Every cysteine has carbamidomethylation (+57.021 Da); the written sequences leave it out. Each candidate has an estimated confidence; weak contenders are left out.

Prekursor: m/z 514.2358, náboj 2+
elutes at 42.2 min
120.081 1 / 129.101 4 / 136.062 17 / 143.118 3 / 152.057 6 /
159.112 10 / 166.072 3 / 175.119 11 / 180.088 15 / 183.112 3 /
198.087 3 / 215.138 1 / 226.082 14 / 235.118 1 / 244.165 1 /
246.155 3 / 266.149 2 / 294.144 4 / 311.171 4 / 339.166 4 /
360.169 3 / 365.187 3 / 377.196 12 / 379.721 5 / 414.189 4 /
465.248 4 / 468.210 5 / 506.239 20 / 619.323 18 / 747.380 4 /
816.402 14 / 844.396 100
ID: IS(+79.97)QLEMAR (near certain)
Chemical formula: C39H71N12O16PS | Precursor mass error: +0.1 ppm | Backbone bonds with an ion: 6 of 7 | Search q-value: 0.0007 | From protein: Moesin (MSN, P26038) | Organism: Homo sapiens
Assigned peaks: y1 175.119, b2-98 183.112, y2 246.155, b3-98 311.171, y3-17 360.169, y6-18^2+ 365.187, y3 377.196, precursor-98^2+ 465.248, y4 506.239, y5 619.323, y6 747.380, y7-98 816.402

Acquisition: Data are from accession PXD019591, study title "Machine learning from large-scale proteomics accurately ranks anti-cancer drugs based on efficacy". organism=Homo sapiens. The sample was digested using trypsin. MS instrument: Q Exactive Plus.